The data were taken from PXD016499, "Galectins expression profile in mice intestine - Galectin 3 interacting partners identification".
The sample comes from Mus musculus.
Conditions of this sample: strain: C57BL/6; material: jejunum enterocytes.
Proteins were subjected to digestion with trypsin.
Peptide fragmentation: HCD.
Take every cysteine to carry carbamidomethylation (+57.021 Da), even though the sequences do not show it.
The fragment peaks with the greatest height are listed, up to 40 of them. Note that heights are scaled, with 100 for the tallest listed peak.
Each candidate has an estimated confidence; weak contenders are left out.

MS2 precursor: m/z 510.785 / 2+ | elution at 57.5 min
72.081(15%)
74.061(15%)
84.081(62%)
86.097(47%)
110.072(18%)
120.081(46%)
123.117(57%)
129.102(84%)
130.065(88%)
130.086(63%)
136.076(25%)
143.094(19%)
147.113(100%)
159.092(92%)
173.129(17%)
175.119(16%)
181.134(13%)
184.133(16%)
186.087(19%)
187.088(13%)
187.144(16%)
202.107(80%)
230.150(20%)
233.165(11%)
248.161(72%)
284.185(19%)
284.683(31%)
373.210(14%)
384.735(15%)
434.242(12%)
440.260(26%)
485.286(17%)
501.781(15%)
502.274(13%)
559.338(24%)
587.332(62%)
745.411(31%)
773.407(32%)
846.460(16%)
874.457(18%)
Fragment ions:
  147.113 y1
  248.161 y2
  434.242 y3
  440.260 b3
  587.332 b4
  773.407 b5
  874.457 b6
  129.102 y1-H2O
  130.086 y1-NH3
  230.150 y2-H2O
  559.338 a4
  745.411 a5
  846.460 a6
  501.781 parent-H2O++
  502.274 parent-NH3++
  74.061 imm T
  84.081 imm K-NH3
  86.097 imm L/I
  120.081 imm F
  159.092 imm W
Possible sequences:
1. [+42.0106]-RLQFWTK [70%]
2. another sequence or form [30%]